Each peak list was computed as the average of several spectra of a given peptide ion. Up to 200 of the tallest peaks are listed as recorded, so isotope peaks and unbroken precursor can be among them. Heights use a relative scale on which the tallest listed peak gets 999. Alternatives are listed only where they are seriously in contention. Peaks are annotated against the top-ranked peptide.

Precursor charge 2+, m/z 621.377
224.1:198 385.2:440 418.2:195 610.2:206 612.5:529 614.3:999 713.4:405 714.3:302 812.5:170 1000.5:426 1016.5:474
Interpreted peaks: b2-H2O (224.1); y4 (418.2); b6-H2O (610.2); precursor-H2O++ (612.5); y6 (614.3); y7 (713.4); y8 (812.5); y10 (1000.5)
Matches:
1. QLSTVVPVSIAK | probable
Modifications: none; Intensity explained: 72%; Cleavages seen: 5 of 11; Order not shown by the fragments: Q1-L2, S3-T4, P7-V8, S9-K12

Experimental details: The sample was taken from Zea mays. How were the ions fragmented? By HCD. The fragment scans are low resolution (about ±0.5 m/z).